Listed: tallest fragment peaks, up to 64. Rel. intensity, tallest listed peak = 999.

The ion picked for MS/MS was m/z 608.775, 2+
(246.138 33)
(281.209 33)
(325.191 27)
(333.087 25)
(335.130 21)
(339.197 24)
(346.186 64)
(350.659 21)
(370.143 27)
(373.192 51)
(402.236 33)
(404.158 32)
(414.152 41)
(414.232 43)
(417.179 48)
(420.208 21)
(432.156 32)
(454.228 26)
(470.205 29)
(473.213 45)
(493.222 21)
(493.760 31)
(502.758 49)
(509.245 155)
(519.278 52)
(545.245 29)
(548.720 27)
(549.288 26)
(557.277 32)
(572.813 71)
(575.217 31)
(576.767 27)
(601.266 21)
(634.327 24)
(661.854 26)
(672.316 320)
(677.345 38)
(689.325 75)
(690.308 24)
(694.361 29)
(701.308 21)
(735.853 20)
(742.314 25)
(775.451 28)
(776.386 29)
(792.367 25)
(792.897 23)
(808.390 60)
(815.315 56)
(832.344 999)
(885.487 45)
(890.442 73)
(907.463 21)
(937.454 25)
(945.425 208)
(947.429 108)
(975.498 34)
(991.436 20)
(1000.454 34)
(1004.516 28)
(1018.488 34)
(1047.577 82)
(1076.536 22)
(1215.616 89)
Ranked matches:
1. GDVIC[+57.0215]YYGNR 99%
Modified residues: carbamidomethylation on C5
Backbone bonds with an ion: 5 of 9
Protein: Transport and Golgi organization protein 2 homolog (TANGO2, Q6ICL3)
Position in protein: 131-140
Species: Homo sapiens
Observed mass: 1215.535 Da
Residues the ladder does not order: G1-V3, G8-R10
Peak identities:
(246.138 33) [n/a]
(281.209 33) [n/a]
(325.191 27) [n/a]
(333.087 25) [n/a]
(335.130 21) [n/a]
(339.197 24) [n/a]
(346.186 64) [y3]
(350.659 21) [n/a]
(370.143 27) [n/a]
(373.192 51) [int. VIC[+57.0215]]
(402.236 33) [n/a]
(404.158 32) [n/a]
(414.152 41) [n/a]
(414.232 43) [n/a]
(417.179 48) [n/a]
(420.208 21) [n/a]
(432.156 32) [n/a]
(454.228 26) [n/a]
(470.205 29) [n/a]
(473.213 45) [y7^2+]
(493.222 21) [n/a]
(493.760 31) [n/a]
(502.758 49) [n/a]
(509.245 155) [y4]
(519.278 52) [n/a]
(545.245 29) [b5]
(548.720 27) [n/a]
(549.288 26) [n/a]
(557.277 32) [n/a]
(572.813 71) [n/a]
(575.217 31) [n/a]
(576.767 27) [n/a]
(601.266 21) [n/a]
(634.327 24) [n/a]
(661.854 26) [n/a]
(672.316 320) [y5]
(677.345 38) [n/a]
(689.325 75) [n/a]
(690.308 24) [n/a]
(694.361 29) [n/a]
(701.308 21) [n/a]
(735.853 20) [n/a]
(742.314 25) [n/a]
(775.451 28) [n/a]
(776.386 29) [n/a]
(792.367 25) [n/a]
(792.897 23) [n/a]
(808.390 60) [n/a]
(815.315 56) [y6-NH3]
(832.344 999) [y6]
(885.487 45) [n/a]
(890.442 73) [n/a]
(907.463 21) [n/a]
(937.454 25) [n/a]
(945.425 208) [y7]
(947.429 108) [n/a]
(975.498 34) [n/a]
(991.436 20) [n/a]
(1000.454 34) [n/a]
(1004.516 28) [n/a]
(1018.488 34) [n/a]
(1047.577 82) [n/a]
(1076.536 22) [n/a]
(1215.616 89) [n/a]

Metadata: Organism(s): Homo sapiens. The peptides result from digestion with trypsin. Acquisition was done on timsTOF Pro. Peaks come from MaxQuant's processed lists, in which most multiply charged fragments are given as 1+.